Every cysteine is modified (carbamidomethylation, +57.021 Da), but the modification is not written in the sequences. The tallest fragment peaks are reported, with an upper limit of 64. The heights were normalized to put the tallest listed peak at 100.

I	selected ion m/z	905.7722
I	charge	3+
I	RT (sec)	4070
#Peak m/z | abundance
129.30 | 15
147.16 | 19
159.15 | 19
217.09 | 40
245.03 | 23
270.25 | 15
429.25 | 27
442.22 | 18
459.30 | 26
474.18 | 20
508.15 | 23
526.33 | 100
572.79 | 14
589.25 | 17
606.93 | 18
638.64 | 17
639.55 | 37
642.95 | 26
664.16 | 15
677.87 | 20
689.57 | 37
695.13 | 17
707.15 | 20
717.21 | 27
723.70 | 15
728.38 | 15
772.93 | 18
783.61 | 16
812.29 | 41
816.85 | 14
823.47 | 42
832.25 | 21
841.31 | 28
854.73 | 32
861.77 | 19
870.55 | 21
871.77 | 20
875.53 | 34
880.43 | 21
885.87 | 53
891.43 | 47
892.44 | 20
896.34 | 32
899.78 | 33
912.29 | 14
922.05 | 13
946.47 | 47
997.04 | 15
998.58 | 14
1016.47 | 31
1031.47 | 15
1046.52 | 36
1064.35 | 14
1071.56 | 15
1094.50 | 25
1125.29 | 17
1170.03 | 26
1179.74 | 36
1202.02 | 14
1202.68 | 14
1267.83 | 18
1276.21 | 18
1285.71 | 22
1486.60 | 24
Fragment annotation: none
Leading candidate: unknown

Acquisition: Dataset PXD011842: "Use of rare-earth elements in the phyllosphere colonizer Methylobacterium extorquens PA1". The origin of the sample is Methylorubrum extorquens PA1. Conditions of this sample: strain: PA1; material: bacterial cells. Digestion was done with trypsin. Precursors were fragmented using HCD; instrument: Orbitrap Fusion. Fragments were measured at unit resolution, so match them within 0.5 m/z.